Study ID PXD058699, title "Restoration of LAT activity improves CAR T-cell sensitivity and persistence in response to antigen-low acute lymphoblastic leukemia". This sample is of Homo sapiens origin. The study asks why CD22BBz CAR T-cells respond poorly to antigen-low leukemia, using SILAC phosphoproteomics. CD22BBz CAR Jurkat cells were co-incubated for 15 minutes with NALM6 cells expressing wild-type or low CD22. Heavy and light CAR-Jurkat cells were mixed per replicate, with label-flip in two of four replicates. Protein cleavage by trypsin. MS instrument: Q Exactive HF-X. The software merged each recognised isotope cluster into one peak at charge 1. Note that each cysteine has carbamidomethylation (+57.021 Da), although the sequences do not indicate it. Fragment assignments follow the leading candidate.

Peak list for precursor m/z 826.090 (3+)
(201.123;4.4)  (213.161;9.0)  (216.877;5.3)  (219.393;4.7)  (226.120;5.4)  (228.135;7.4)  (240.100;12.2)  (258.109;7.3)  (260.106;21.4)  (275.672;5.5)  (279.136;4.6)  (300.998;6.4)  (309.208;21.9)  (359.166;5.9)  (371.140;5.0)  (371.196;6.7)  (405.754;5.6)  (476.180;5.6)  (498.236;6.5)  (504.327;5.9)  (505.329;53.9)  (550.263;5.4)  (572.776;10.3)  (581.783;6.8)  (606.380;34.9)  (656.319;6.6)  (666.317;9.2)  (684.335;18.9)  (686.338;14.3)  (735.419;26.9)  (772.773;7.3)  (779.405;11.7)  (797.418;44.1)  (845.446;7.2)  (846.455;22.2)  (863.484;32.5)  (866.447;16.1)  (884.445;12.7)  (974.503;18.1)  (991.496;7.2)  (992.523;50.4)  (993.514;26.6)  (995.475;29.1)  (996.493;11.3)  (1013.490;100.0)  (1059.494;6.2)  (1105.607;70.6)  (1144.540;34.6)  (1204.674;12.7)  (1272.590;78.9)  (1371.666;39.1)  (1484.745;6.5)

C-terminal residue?
Lysine, i.e. K.

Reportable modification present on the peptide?
Yes, this peptide carries a SILAC label on K23.

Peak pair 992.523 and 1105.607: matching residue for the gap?
Observed 113.084, residue mass 113.084, matched to leucine or isoleucine (L/I).

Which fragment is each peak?
y3 +SAK[Label:2H(4)] at 309.208; y5 +PV at 505.329; y6 +T at 606.380; y7 +E at 735.419; y8 +Q at 863.484; y9 +E at 992.523; y10 +I at 1105.607; y11 +V at 1204.674; b5 at 498.236; b7 +SV at 684.335; b8 +L at 797.418; b9 +S at 884.445; b10 +E at 1013.490; b11 +M at 1144.540; b11^2 at 572.776; b12 +Q at 1272.590; b13 +V at 1371.666; b13^2 at 686.338; b14 +I at 1484.745; y8-NH3 at 846.455; y9-H2O at 974.503; b7-H2O at 666.317; b8-H2O at 779.405; b9-H2O at 866.447; b10-H2O at 995.475; int LS at 201.123; int VL at 213.161; int QV at 228.135; int EQ-H2O at 240.100; int EQ at 258.109; int MQ at 260.106; int IEQ at 371.196; int SEMQ at 476.180

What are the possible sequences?
SSVSHSVLSEMQVIEQETPVSAK[Label:2H(4)]
Estimated confidence: confident

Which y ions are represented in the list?
y3, y5, y6, y7, y8, y9, y10 and y11.